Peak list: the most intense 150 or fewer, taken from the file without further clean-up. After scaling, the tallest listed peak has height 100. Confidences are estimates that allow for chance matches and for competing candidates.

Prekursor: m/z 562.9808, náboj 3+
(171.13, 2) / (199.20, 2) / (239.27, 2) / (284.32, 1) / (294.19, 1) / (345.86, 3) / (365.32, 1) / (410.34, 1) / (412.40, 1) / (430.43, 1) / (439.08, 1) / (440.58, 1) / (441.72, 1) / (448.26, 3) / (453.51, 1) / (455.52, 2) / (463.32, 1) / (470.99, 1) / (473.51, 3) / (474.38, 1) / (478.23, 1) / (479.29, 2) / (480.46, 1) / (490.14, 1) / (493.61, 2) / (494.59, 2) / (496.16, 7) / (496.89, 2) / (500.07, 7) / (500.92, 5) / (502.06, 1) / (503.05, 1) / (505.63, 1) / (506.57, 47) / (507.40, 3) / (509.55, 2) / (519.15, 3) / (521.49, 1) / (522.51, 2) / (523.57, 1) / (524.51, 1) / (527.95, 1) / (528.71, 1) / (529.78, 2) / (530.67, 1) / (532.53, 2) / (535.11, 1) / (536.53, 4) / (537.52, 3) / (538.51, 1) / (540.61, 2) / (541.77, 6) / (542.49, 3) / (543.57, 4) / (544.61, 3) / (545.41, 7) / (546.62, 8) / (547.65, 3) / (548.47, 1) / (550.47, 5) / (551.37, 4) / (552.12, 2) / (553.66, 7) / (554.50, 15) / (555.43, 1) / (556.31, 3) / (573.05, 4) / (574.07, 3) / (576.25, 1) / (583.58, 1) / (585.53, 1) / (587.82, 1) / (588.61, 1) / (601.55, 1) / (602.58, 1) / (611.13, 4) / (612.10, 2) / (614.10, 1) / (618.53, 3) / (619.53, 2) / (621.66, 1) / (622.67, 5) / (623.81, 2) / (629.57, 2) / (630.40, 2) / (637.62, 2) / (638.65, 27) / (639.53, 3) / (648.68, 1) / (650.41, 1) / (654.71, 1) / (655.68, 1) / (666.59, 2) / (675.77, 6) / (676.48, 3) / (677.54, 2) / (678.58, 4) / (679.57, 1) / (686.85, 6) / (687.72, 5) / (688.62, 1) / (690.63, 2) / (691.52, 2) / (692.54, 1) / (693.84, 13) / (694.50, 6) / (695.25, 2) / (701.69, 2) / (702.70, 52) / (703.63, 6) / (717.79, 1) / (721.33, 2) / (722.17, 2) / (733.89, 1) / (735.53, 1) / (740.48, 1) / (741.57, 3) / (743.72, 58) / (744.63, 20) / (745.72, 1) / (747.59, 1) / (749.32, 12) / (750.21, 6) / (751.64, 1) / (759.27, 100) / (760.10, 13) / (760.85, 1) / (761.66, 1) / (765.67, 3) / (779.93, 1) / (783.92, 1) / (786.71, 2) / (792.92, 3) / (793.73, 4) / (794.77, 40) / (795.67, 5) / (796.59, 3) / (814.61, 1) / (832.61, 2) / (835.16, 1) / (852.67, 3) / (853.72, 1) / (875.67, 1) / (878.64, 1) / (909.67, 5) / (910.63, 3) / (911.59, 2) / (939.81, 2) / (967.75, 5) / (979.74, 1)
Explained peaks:
* 638.65 = y12^2
* 702.70 = y13^2 +Q
* 759.27 = y14^2 +I
* 506.57 = y14^3
* 794.77 = y15^2 +A
* 171.13 = b2 +VA
* 693.84 = y13-NH3^2 or y13-H2O^2
What it could be:
1. VAIQEEASSAIDVVKK (very high, 99%)
Error: +0.4 ppm
Bond coverage: 4 of 15
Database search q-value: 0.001
Order not shown by the fragments: E5-K16

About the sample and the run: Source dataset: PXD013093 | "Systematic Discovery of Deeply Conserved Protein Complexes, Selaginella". Material from Selaginella moellendorffii was analysed. The sample: run type: fraction series; material: green tissue; extract: native protein extract, size exclusion chromatography; fraction: SEC fraction 05. Proteins were proteolysed with trypsin. Recorded on Orbitrap Fusion Lumos. Fragment tolerance: 0.5 m/z.